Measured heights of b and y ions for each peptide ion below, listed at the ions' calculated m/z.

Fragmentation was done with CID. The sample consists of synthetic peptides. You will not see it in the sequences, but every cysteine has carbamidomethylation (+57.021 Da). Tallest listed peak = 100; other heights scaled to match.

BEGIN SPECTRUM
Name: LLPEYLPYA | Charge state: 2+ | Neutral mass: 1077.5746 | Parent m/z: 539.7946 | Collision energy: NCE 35
MZ                 Relative intensity annotation
========================================================
227.175            20.18              b(2)+
253.118            4.06               y(2)+
350.171            87.40              y(3)+
453.271            4.68               b(4)+
463.255            79.69              y(4)+
616.334            100.00             b(5)+
626.318            8.69               y(5)+
729.418            94.04              b(6)+
826.471            12.57              b(7)+
852.414            38.48              y(7)+
989.534            7.02               b(8)+
END SPECTRUM

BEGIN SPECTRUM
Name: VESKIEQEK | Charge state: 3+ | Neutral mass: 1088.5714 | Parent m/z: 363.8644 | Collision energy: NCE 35
MZ                 Relative intensity annotation
========================================================
147.113            1.61               y(1)+
222.626            0.36               b(4)++
229.118            15.33              b(2)+
267.132            0.35               y(4)++
276.155            0.57               y(2)+
279.168            2.38               b(5)++
316.150            0.38               b(3)+
323.674            1.31               y(5)++
343.690            0.23               b(6)++
387.721            1.92               y(6)++
404.214            1.70               y(3)+
407.719            4.20               b(7)++
431.237            100.00             y(7)++
444.245            0.60               b(4)+
472.240            2.69               b(8)++
495.759            45.29              y(8)++
533.257            2.66               y(4)+
557.329            1.94               b(5)+
646.341            5.54               y(5)+
686.372            0.11               b(6)+
774.436            0.08               y(6)+
814.430            0.20               b(7)+
END SPECTRUM

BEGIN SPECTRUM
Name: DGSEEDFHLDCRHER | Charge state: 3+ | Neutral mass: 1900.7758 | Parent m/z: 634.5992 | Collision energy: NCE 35
MZ                 Relative intensity annotation
========================================================
221.114            0.30               y(3)++
260.088            4.76               b(3)+
299.164            3.39               y(4)++
304.162            3.84               y(2)+
379.180            100.00             y(5)++
389.130            7.04               b(4)+
436.693            10.58              y(6)++
441.220            3.00               y(3)+
459.167            2.92               b(8)++
493.235            28.81              y(7)++
515.709            5.93               b(9)++
518.173            8.41               b(5)+
561.765            27.10              y(8)++
573.223            13.12              b(10)++
597.322            24.58              y(4)+
653.238            0.82               b(11)++
692.812            44.75              y(10)++
731.289            8.14               b(12)++
757.334            81.30              y(11)++
757.352            81.30              y(5)+
780.268            9.48               b(7)+
799.818            6.10               b(13)++
821.855            41.02              y(12)++
864.339            10.60              b(14)++
865.371            39.65              y(13)++
872.379            4.44               y(6)+
893.882            4.45               y(14)++
917.327            4.35               b(8)+
985.463            5.62               y(7)+
1030.411           5.24               b(9)+
1122.522           4.91               y(8)+
1145.438           18.41              b(10)+
1269.591           0.34               y(9)+
END SPECTRUM

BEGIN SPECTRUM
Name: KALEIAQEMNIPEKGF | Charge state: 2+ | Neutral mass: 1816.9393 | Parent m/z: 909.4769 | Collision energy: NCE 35
MZ                 Relative intensity annotation
========================================================
313.223            0.38               b(3)+
351.203            8.02               y(3)+
442.248            1.61               b(8)++
442.266            1.61               b(4)+
468.236            1.30               y(8)++
480.245            1.87               y(4)+
555.350            5.47               b(5)+
577.298            60.45              y(5)+
621.332            1.05               b(11)++
626.387            3.91               b(6)+
632.306            0.04               y(11)++
669.858            0.11               b(12)++
690.382            4.93               y(6)+
734.379            1.15               b(13)++
753.369            0.88               y(13)++
754.446            4.98               b(7)+
798.427            0.86               b(14)++
804.425            4.45               y(7)+
809.911            0.75               y(14)++
826.937            16.43              b(15)++
845.429            0.83               y(15)++
883.488            6.30               b(8)+
935.466            6.16               y(8)+
1014.529           5.67               b(9)+
1064.508           5.27               y(9)+
1128.572           8.43               b(10)+
1192.567           4.64               y(10)+
1241.656           100.00             b(11)+
1263.604           13.82              y(11)+
1338.709           1.04               b(12)+
1376.688           4.06               y(12)+
1467.751           6.30               b(13)+
1505.730           2.67               y(13)+
1618.815           1.32               y(14)+
1689.852           2.01               y(15)+
END SPECTRUM

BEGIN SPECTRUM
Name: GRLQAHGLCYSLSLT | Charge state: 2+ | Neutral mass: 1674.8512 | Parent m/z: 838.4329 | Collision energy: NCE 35
MZ                 Relative intensity annotation
========================================================
320.182            0.46               y(3)+
327.214            1.49               b(3)+
417.241            0.49               b(8)++
433.266            2.12               y(4)+
455.272            5.13               b(4)+
497.256            3.59               b(9)++
520.298            3.36               y(5)+
526.310            10.13              b(5)+
578.788            6.68               b(10)++
611.300            2.01               y(11)++
622.304            16.75              b(11)++
663.369            30.76              b(6)+
675.330            3.32               y(12)++
678.846            36.94              b(12)++
683.361            3.77               y(6)+
720.390            5.82               b(7)+
722.362            70.21              b(13)++
731.872            1.83               y(13)++
778.904            100.00             b(14)++
833.474            2.93               b(8)+
956.476            0.29               y(8)+
993.505            8.77               b(9)+
1013.497           3.49               y(9)+
1150.556           9.33               y(10)+
1156.568           13.50              b(10)+
1221.593           3.54               y(11)+
1243.600           4.62               b(11)+
1349.652           0.68               y(12)+
1356.684           5.20               b(12)+
1443.716           1.92               b(13)+
1462.736           0.47               y(13)+
1556.800           0.15               b(14)+
END SPECTRUM

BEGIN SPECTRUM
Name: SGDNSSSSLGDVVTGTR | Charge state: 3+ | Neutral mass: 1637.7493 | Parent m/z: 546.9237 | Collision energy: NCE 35
MZ                 Relative intensity annotation
========================================================
167.098            0.18               y(3)++
175.119            7.22               y(1)+
260.088            4.74               b(3)+
267.156            7.60               y(5)++
276.167            3.89               y(2)+
316.690            10.11              y(6)++
333.188            55.02              y(3)+
374.131            11.48              b(4)+
374.203            11.48              y(7)++
402.714            3.22               y(8)++
434.236            92.34              y(4)+
459.256            16.11              y(9)++
461.163            20.96              b(5)+
502.772            17.33              y(10)++
533.304            100.00             y(5)+
548.195            0.51               b(6)+
589.804            12.65              y(12)++
632.373            11.83              y(6)+
633.320            9.05               y(13)++
635.227            10.58              b(7)+
690.342            5.46               y(14)++
722.259            8.04               b(8)+
747.400            12.10              y(7)+
747.855            12.10              y(15)++
776.366            4.23               y(16)++
804.421            14.58              y(8)+
835.343            10.74              b(9)+
892.364            4.35               b(10)+
917.505            2.64               y(9)+
1004.537           1.94               y(10)+
1007.391           37.83              b(11)+
1091.569           0.09               y(11)+
1106.460           44.33              b(12)+
1205.528           4.57               b(13)+
END SPECTRUM

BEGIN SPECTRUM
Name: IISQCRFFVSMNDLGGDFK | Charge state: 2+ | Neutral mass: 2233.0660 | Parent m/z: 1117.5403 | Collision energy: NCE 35
MZ                 Relative intensity annotation
========================================================
409.208            3.98               y(3)+
442.266            1.29               b(4)+
466.230            8.45               y(4)+
498.726            0.26               y(9)++
523.251            18.88              y(5)+
542.242            1.26               y(10)++
576.305            2.25               b(9)++
602.297            2.14               b(5)+
619.821            1.49               b(10)++
636.335            56.40              y(6)+
665.311            0.75               y(12)++
685.341            2.65               b(11)++
742.363            1.08               b(12)++
751.362            10.22              y(7)+
758.398            9.19               b(6)+
799.876            4.55               b(13)++
816.896            4.07               y(14)++
856.418            4.70               b(14)++
865.405            12.78              y(8)+
884.929            1.38               b(15)++
896.911            4.07               y(15)++
905.466            13.44              b(7)+
913.440            4.55               b(16)++
960.940            9.05               y(16)++
970.953            13.48              b(17)++
996.445            19.89              y(9)+
1004.456           47.05              y(17)++
1044.488           7.42               b(18)++
1052.535           35.79              b(8)+
1060.998           2.27               y(18)++
1083.478           70.36              y(10)+
1151.603           91.06              b(9)+
1182.546           18.65              y(11)+
1238.635           22.16              b(10)+
1329.614           10.32              y(12)+
1369.676           24.57              b(11)+
1476.683           7.30               y(13)+
1483.719           16.60              b(12)+
1598.745           100.00             b(13)+
1632.784           3.71               y(14)+
1711.829           23.91              b(14)+
1768.851           9.52               b(15)+
1792.815           1.87               y(15)+
1825.872           5.93               b(16)+
1920.873           0.42               y(16)+
1940.899           87.60              b(17)+
END SPECTRUM

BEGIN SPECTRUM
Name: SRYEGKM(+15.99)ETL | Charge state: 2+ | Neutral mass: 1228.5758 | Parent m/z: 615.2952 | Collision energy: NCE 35
MZ                 Relative intensity annotation
========================================================
233.150            8.23               y(2)+
244.140            7.92               b(2)+
297.138            0.35               b(5)++
361.185            4.52               b(6)++
362.192            3.35               y(3)+
407.204            13.53              b(3)+
434.703            9.27               b(7)++
499.224            58.98              b(8)++
509.228            55.52              y(4)+
536.246            100.00             b(4)+
549.748            90.43              b(9)++
571.779            1.64               y(9)++
593.268            25.02              b(5)+
637.323            1.23               y(5)+
694.344            28.76              y(6)+
721.363            72.80              b(6)+
823.387            4.66               y(7)+
868.398            22.68              b(7)+
986.450            10.24              y(8)+
997.441            12.12              b(8)+
END SPECTRUM

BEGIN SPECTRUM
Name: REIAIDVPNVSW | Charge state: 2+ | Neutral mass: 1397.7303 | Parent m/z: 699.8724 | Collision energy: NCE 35
MZ                 Relative intensity annotation
========================================================
205.097            2.23               y(1)+
286.151            0.66               b(2)+
292.129            17.63              y(2)+
391.198            1.26               y(3)+
399.229            2.87               b(7)++
399.235            2.87               b(3)+
470.272            2.94               b(4)+
504.777            4.52               b(9)++
505.241            4.52               y(4)+
554.311            17.77              b(10)++
583.356            21.39              b(5)+
597.828            24.50              b(11)++
602.293            91.11              y(5)+
698.383            0.05               b(6)+
797.452            100.00             b(7)+
816.389            8.81               y(7)+
894.504            0.65               b(8)+
929.473            1.89               y(8)+
1000.510           1.35               y(9)+
1008.547           4.04               b(9)+
1107.616           30.37              b(10)+
1113.594           0.19               y(10)+
1194.648           10.11              b(11)+
1242.636           0.01               y(11)+
END SPECTRUM

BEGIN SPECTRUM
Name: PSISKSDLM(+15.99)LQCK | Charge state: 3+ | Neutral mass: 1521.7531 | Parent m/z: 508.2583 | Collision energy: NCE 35
MZ                 Relative intensity annotation
========================================================
147.113            0.50               y(1)+
185.092            8.53               b(2)+
218.105            0.14               y(3)++
257.155            0.34               b(5)++
274.647            0.56               y(4)++
298.176            2.09               b(3)+
300.671            0.61               b(6)++
307.143            5.74               y(2)+
348.164            1.38               y(5)++
358.185            5.71               b(7)++
385.208            2.79               b(4)+
404.706            3.67               y(6)++
414.727            2.25               b(8)++
435.202            5.49               y(3)+
462.220            1.52               y(7)++
488.244            6.96               b(9)++
513.303            1.67               b(5)+
544.786            1.64               b(10)++
548.286            11.50              y(4)+
569.783            4.80               y(9)++
600.335            1.63               b(6)+
608.816            1.95               b(11)++
613.299            35.50              y(10)++
669.841            74.17              y(11)++
688.831            1.75               b(12)++
695.321            7.66               y(5)+
713.357            100.00             y(12)++
715.362            4.40               b(7)+
808.406            5.86               y(6)+
828.446            1.80               b(8)+
923.432            1.95               y(7)+
975.482            0.88               b(9)+
1010.465           5.33               y(8)+
1088.566           0.34               b(10)+
1138.559           0.34               y(9)+
1216.624           0.19               b(11)+
1225.592           0.27               y(10)+
END SPECTRUM